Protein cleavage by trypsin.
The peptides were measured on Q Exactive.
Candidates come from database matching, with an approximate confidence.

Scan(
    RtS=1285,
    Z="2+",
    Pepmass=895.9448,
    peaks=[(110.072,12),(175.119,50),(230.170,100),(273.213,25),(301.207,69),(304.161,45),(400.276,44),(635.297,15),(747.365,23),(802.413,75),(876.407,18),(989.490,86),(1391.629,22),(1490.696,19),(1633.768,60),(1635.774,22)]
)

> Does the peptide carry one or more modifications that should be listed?
Reportable modification: yes; a TMT 6/10/11-plex tag on the N-terminus.

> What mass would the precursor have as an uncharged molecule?
A neutral mass of 1789.875 Da follows from (m/z − 1.00728) × 2.

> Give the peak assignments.
- y1, 175.119
- y2, 304.161
- y6, 747.365
- y7, 876.407
- y8, 989.490
- y12, 1391.629
- y13, 1490.696
- b1, 301.207
- b2, 400.276
- b6, 802.413
- a1, 273.213
- intact tag, 230.170

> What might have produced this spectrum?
{"[+229.1629]-AVTEGDIELSNEER": 0.99}